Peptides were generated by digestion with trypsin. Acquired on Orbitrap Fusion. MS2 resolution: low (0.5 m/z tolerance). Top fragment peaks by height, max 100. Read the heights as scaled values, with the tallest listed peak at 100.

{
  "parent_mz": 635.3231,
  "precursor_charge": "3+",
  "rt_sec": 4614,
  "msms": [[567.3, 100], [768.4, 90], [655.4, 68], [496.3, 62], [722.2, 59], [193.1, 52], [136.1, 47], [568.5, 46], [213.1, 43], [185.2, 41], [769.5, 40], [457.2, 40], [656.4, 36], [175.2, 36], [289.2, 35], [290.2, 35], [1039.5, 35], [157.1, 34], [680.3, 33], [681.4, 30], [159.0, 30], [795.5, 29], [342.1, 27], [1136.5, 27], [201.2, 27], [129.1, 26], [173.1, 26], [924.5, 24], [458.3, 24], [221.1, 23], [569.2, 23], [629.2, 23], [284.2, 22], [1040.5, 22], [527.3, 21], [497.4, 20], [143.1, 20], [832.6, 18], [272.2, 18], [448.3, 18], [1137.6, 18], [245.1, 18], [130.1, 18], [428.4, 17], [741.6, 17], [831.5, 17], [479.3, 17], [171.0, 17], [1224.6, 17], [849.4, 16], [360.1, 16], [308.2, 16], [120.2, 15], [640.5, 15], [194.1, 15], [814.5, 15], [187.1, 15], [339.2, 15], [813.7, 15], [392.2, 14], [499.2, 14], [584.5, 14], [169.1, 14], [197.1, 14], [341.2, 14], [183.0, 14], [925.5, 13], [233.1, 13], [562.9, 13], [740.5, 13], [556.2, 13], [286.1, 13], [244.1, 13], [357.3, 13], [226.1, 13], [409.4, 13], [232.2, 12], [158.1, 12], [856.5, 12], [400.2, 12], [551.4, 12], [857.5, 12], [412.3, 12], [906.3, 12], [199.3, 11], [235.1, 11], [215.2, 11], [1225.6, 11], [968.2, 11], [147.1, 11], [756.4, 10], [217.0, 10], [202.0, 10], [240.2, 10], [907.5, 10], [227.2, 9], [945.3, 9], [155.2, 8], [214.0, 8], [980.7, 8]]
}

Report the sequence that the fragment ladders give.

The precursor at m/z 635.3231 with charge 3+ has a neutral mass of 1902.947 Da.

y ladder from the C-terminus, baseline water + proton = 19.018:
y1 175.2: +156.2 = R
y3 409.4: +234.2 = a mass that would fit A + Y, or F + S, or H + P, or M(+15.99) + S
y4 496.3: +86.9 = S
y5 567.3: +71.0 = A
y6 680.3: +113.0 = L/I
y7 795.5: +115.2 = D
y8 924.5: +129.0 = E
y9 1039.5: +115.0 = D
y10 1136.5: +97.0 = P
The last y ion falls 767.5 short of MH+, which corresponds to a gap, not read here

b ions, from the N-terminus, starting at a proton (1.007):
b2 226.1: +225.1 = a mass that would fit K/Q + P
b3 412.3: +186.2 = W
b4 499.2: +86.9 = S
b5 556.2: +57.0 = G
b6 655.4: +99.2 = V
b7 768.4: +113.0 = L/I
b(n) 1224.6: +456.2 = a gap, not read here

Partial sequence: (225.1 Da)WSGVLPDEDLAS(234.2 Da)R. Each L may be isoleucine.

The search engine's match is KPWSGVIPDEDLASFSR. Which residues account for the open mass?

Gap 225.1 -> KP (225.148)
Gap 234.2 -> FS (234.100)
Whole peptide: calculated 1902.948 Da, measured 1902.947.

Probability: 0.99
Peaks accounted for: 175.2 (y1), 409.4 (y3), 496.3 (y4), 567.3 (y5), 680.3 (y6), 795.5 (y7), 924.5 (y8), 1039.5 (y9), 1136.5 (y10), 226.1 (b2), 412.3 (b3), 499.2 (b4), 556.2 (b5), 655.4 (b6), 768.4 (b7), 1224.6 (b11), 157.1 (y1-H2O), 244.1 (y2-H2O), 120.2 (immonium F), 159.0 (immonium W), 497.4 (y4 iso1), 568.5 (y5 iso1), 656.4 (b6 iso1), 769.5 (b7 iso1), 925.5 (y8 iso1), 1040.5 (y9 iso1), 1137.6 (y10 iso1), 1225.6 (b11 iso1)